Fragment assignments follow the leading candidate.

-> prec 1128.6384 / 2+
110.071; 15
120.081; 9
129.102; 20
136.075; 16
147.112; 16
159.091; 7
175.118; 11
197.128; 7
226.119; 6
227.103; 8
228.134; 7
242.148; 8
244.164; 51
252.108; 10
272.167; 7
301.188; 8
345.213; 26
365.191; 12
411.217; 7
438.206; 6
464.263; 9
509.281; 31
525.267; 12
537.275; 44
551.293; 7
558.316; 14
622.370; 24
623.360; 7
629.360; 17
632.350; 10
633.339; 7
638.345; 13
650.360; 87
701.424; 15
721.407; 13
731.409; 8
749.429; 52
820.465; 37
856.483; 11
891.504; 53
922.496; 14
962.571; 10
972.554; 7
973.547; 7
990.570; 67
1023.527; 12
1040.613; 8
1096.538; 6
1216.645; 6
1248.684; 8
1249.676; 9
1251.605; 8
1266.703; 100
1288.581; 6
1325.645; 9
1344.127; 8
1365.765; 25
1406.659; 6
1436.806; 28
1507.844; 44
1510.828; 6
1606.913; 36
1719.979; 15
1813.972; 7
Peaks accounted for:
  147.112 y1
  244.164 y2
  345.213 y3
  558.316 y5
  629.360 y6
  856.483 y8
  1040.613 y10
  1266.703 y12
  1365.765 y13
  1436.806 y14
  1507.844 y15
  1606.913 y16
  1719.979 y17
  537.275 b5
  650.360 b6
  749.429 b7
  820.465 b8
  891.504 b9
  990.570 b10
  129.102 y1-H2O
  1248.684 y12-H2O
  1249.676 y12-NH3
  632.350 b6-H2O
  633.339 b6-NH3
  731.409 b7-H2O
  972.554 b10-H2O
  973.547 b10-NH3
  509.281 a5
  962.571 a10
  197.128 int. VP
  227.103 int. PE
  228.134 int. NI
  242.148 int. VAA
  252.108 int. NH
  365.191 int. NHL
  438.206 int. SVNH
  464.263 int. VNHL
  525.267 int. PELAN
  638.345 int. PELANI
  110.071 imm(H)
Candidate: VSVNHLVAAVPELANIANVTPK
Assignment confidence: confident, 99%
Chemical formula: C101H170N28O30; Monoisotopic mass: 2255.2638 Da; Cleavages seen: 13 of 21; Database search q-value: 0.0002; Precursor neutral mass: 2255.262 Da; Order taken from the database: V1-H5, P11-E12, L13-A14, N15-I16, N18-V19

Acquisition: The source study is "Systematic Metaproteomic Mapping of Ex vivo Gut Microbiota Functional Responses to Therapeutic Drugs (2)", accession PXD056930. Recorded for this sample: organism: human gut metagenome; material: feces (ex vivo cultured gut microbiota). The protease here was trypsin. Mass spectrometer: Orbitrap Exploris 480. Fragmentation method: HCD.